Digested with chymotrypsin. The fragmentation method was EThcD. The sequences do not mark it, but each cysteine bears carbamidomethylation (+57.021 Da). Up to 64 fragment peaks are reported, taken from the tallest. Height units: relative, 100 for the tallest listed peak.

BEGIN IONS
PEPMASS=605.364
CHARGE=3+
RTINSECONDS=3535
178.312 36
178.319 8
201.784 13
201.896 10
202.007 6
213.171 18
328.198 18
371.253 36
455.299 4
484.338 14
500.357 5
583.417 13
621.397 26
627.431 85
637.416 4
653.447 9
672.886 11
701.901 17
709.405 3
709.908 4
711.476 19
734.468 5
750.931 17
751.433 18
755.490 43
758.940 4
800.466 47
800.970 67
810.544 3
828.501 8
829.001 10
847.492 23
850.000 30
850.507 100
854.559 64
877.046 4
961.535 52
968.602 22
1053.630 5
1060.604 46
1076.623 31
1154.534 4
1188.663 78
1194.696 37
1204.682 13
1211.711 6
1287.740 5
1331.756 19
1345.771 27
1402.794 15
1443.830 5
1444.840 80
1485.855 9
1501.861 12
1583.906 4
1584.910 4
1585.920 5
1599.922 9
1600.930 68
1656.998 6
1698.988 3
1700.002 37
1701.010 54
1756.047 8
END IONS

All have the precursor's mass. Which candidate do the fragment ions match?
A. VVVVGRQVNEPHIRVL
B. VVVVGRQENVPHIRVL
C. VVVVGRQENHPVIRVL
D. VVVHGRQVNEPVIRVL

VVVVGRQVNEPHIRVL (A).

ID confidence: 99%
Fragment matches:
* 371.25 = z3
* 484.34 = z4
* 500.36 = y4
* 621.40 = z5
* 627.43 = c6
* 637.42 = y5
* 672.89 = z11^2+
* 709.41 = y12^2+
* 709.91 = y12^2+ isotope
* 734.47 = y6
* 750.93 = z13^2+
* 751.43 = z13^2+ isotope
* 755.49 = c7
* 758.94 = y13^2+
* 800.47 = z14^2+
* 800.97 = c14^2+
* 847.49 = z7
* 850.00 = z15^2+
* 850.51 = c15^2+
* 854.56 = c8
* 961.54 = z8
* 968.60 = c9
* 1060.60 = z9
* 1076.62 = y9
* 1188.66 = z10
* 1194.70 = c11
* 1204.68 = y10
* 1331.76 = c12
* 1345.77 = z11+H
* 1402.79 = z12+H
* 1443.83 = c13-H
* 1444.84 = c13
* 1501.86 = z13+H
* 1583.91 = b14
* 1584.91 = b14 isotope
* 1585.92 = b14 2nd isotope
* 1599.92 = z14
* 1600.93 = c14
* 1698.99 = z15
* 1700.00 = c15
* 1701.01 = c15 isotope